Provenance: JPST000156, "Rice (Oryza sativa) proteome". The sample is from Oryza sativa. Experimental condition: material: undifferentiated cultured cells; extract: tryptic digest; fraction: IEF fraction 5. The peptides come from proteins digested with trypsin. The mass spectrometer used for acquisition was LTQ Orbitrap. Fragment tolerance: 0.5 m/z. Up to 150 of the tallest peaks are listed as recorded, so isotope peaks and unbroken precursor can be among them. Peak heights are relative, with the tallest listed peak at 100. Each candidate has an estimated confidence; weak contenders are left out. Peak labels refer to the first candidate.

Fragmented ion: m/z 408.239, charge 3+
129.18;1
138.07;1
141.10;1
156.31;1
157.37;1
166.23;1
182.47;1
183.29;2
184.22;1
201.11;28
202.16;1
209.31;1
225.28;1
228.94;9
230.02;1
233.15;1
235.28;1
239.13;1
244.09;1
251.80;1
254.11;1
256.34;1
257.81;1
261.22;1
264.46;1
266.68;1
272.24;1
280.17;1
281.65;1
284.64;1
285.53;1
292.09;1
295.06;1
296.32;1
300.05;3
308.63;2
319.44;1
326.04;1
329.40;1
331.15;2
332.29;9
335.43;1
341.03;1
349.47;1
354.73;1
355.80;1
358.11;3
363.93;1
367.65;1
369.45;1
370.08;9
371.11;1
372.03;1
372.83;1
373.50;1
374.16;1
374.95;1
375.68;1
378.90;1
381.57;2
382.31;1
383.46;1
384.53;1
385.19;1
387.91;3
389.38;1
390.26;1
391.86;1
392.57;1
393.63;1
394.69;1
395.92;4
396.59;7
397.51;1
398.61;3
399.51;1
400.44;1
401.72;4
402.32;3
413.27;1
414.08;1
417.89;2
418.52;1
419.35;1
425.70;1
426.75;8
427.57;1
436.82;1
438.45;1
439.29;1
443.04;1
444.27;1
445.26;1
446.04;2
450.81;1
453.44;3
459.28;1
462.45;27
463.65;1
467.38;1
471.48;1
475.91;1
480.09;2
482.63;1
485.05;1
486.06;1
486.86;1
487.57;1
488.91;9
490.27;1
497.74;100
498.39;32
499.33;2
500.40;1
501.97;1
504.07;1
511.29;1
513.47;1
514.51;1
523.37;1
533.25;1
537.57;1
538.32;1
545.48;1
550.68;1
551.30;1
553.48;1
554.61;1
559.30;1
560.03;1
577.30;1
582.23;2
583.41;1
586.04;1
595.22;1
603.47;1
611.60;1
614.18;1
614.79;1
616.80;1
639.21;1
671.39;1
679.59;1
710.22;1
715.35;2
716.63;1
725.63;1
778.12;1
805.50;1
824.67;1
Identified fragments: y6²⁺ at 358.11, y7²⁺ at 426.75, y8²⁺ at 462.45, y9²⁺ at 497.74, y9³⁺ at 332.29, y10³⁺ at 370.08, b2 at 228.94, b3 at 300.05, y7-H2O²⁺ at 417.89, y8-H2O²⁺ at 453.44, y9-H2O²⁺ at 488.91, a2 at 201.11, precursor-H2O³⁺ at 402.32
Possible peptides:
- DLAAHTTLKPR (very high, 99%)
Modifications: none
Formula: C53H91N17O16
Share of listed intensity explained: 62%
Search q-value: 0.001
Source protein: Os06g0106100 protein (Os06g0106100, Q0DF97)
Position in protein: 34-44
Species: Oryza sativa
Measured neutral mass: 1221.695 Da
Stretches of unproven order: T6-R11